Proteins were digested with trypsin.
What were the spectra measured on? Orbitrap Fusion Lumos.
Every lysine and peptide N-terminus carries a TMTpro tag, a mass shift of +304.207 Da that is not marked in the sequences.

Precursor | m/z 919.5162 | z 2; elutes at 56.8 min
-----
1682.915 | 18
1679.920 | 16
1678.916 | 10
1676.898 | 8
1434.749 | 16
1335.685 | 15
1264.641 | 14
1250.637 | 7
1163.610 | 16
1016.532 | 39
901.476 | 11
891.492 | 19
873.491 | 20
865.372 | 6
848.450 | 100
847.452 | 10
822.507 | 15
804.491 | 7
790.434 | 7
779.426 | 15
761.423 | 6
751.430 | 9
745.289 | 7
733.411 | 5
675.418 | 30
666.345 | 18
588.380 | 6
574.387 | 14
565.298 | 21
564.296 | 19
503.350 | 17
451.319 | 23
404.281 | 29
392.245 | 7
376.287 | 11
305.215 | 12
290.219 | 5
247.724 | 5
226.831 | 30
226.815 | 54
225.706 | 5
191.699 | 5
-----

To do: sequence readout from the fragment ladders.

Precursor (2+) at m/z 919.5162: neutral mass 1837.018 Da.

y series from the C-terminal end, starting value H2O + H+ (19.018):
y1 451.319: +432.301 = K(+304.21)
y2 588.380: +137.061 = H
y3 675.418: +87.038 = S
y4 790.434: +115.016 = D
y6 1016.532: +226.098 = a gap that may be E + P (this step gives no order)
y8 1264.641: +248.109 = a gap that may be F + T (this step gives no order)
y9 1335.685: +71.044 = A
y10 1434.749: +99.064 = V
Delta mass, final y ion to intact peptide (MH+): 403.28 = V with the terminal +304.21

Series: b; read from: N-terminus; start: a proton (1.007):
b1 404.281: +403.274 = V with the terminal +304.21
b2 503.350: +99.069 = V
b3 574.387: +71.037 = A
b5 822.507: +248.120 = a gap that may be F + T (this step gives no order)
b 1163.610: +341.103 = an unresolved gap
b 1250.637: +87.027 = S
Delta mass, final b ion to full peptide (MH+ minus water): 569.38 = a gap that may be H + K(+304.21) (this step gives no order)

The steps fix VVA(248.120 Da)(226.098 Da)DSHK, where a mass stands for residues that they leave open.

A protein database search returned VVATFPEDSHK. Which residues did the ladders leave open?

Gap 248.120 -> TF (248.116)
Gap 226.098 -> PE (226.095)
The peptide's calculated mass is 1837.023 Da.

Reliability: 99%
Peak assignments:
305.215: tag ion
376.287: a1
404.281: b1
451.319: y1
503.350: b2
574.387: b3
588.380: y2
675.418: y3
790.434: y4
804.491: b5-H2O
822.507: b5
901.476: y5-H2O
1016.532: y6
1163.610: b8
1250.637: b9
1264.641: y8
1335.685: y9
1434.749: y10